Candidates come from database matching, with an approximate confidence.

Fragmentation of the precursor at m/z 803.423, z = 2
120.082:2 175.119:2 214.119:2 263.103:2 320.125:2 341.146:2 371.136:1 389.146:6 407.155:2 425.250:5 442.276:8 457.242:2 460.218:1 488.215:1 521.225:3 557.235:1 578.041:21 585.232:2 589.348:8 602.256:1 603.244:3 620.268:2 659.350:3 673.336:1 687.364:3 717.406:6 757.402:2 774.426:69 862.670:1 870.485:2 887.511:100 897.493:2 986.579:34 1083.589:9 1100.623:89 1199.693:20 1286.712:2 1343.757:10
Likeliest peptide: FDGSVNVLGQFPAVR 99%
Calculated mass: 1604.8311 Da
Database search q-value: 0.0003
Measured neutral mass: 1604.831 Da
Residues the ladder does not order: F1-D2, P12-V14
Annotation:
* 120.082 = F immonium
* 175.119 = y1
* 214.119 = internal VN
* 263.103 = b2
* 320.125 = b3
* 389.146 = b4-H2O
* 407.155 = b4
* 425.250 = y4-NH3
* 442.276 = y4
* 488.215 = b5-H2O
* 589.348 = y5
* 602.256 = b6-H2O
* 603.244 = b6-NH3
* 620.268 = b6
* 717.406 = y6
* 757.402 = y7-NH3
* 774.426 = y7
* 870.485 = y8-NH3
* 887.511 = y8
* 986.579 = y9
* 1083.589 = y10-NH3
* 1100.623 = y10
* 1199.693 = y11
* 1286.712 = y12

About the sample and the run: Taxon: Mus musculus. Experimental condition: strain: CBB6F1; material: mandible (dentary); genotype: wild type; treatment: post-mortem at 21 °C; time: 24 h post-mortem. Protease for the digest: trypsin. Mass spectrometer: Q Exactive.